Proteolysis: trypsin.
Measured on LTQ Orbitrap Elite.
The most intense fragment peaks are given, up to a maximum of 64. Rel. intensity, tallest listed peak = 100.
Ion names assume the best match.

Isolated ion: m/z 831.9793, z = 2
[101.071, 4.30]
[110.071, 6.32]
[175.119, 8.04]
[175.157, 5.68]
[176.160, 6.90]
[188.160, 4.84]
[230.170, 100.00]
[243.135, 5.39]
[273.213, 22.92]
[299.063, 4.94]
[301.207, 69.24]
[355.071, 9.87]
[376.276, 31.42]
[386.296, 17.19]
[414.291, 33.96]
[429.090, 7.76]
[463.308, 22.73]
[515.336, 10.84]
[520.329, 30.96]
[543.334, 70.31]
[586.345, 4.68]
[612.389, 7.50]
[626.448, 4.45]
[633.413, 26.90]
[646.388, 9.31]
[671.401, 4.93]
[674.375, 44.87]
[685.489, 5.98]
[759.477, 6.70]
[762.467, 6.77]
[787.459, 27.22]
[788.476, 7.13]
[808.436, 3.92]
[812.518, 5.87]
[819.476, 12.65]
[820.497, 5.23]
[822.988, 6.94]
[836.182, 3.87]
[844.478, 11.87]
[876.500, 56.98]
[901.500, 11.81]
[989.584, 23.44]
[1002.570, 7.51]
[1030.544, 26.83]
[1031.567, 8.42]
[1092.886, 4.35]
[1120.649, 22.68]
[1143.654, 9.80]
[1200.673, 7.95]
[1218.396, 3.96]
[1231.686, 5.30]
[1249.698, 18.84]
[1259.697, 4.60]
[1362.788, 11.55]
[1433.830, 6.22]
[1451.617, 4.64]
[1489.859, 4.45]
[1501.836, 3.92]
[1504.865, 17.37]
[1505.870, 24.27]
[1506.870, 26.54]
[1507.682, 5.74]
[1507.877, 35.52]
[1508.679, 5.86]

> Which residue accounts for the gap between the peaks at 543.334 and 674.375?
The separation is 131.041, consistent with methionine (M) at residue mass 131.040.

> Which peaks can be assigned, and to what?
{"y_1 +K[TMT6plex]": 376.276, "y_2 +S": 463.308, "y_3 +G": 520.329, "y_4 +L": 633.413, "y_6 +GE": 819.476, "y_7 +G": 876.500, "y_8 +L": 989.584, "b_1 +[TMT6plex]-A": 301.207, "b_2 +I": 414.291, "b_3 +E": 543.334, "b_4 +M": 674.375, "b_5 +L": 787.459, "b_6 +G": 844.478, "b_7 +G": 901.500, "b_8 +E": 1030.544, "a_1": 273.213, "a_2": 386.296, "a_3": 515.336, "IE internal": 243.135, "intact tag": 230.170}

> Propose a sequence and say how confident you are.
* [TMT6plex]-AIEMLGGELGSK[TMT6plex] | very high, 99%

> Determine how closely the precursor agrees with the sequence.
From the calculated m/z, 831.9787, an error of +0.8 ppm follows.

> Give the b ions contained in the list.
b1, b2, b3, b4, b5, b6, b7 and b8.

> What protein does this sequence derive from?
Fumarate hydratase, mitochondrial (Fh, P14408), residues 158 to 169.

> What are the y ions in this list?
y1, y2, y3, y4, y6, y7 and y8.